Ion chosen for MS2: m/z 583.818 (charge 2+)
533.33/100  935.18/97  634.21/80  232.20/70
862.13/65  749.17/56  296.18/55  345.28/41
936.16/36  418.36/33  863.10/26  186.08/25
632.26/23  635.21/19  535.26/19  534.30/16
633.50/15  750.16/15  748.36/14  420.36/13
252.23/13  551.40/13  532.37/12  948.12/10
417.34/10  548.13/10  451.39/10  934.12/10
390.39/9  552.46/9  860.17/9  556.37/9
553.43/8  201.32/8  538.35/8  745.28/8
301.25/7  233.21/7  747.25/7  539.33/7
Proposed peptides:
* [+304.2054]-IDVSTDGR: fairly high
Calculated mass: 1165.6246 Da
Matched intensity: 44%
Cleavages seen: 4 of 7
Residues the ladder does not order: S4-D6, G7-R8
Marked peaks: b(2) (533.33) | y(6) (634.21) | y(2) (232.20) | y(7) (749.17) | b(1) (418.36) | b(3) (632.26) | y(6) M+1 (635.21) | y(5) (535.26) | b(2) M+1 (534.30) | y(7) M+1 (750.16) | a(1) (390.39)

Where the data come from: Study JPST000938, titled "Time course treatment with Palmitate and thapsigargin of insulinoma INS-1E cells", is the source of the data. Sample organism: Rattus rattus. Rat INS-1E insulinoma cells were treated with palmitate or thapsigargin over a time course (0, 4, 16, 24 h) in biological duplicate, each set labelled with iTRAQ 8-plex. The study maps the beta-cell proteome response to lipotoxicity and ER stress. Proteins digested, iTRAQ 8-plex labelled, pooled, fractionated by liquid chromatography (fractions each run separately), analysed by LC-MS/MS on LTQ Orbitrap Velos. The sample: material: INS-1E insulinoma cells; strain: INS-1E. The proteins were cleaved with trypsin. Mass spectrometer LTQ Orbitrap Velos, fragmentation CID. Low-resolution MS/MS; allow 0.5 m/z on fragment masses.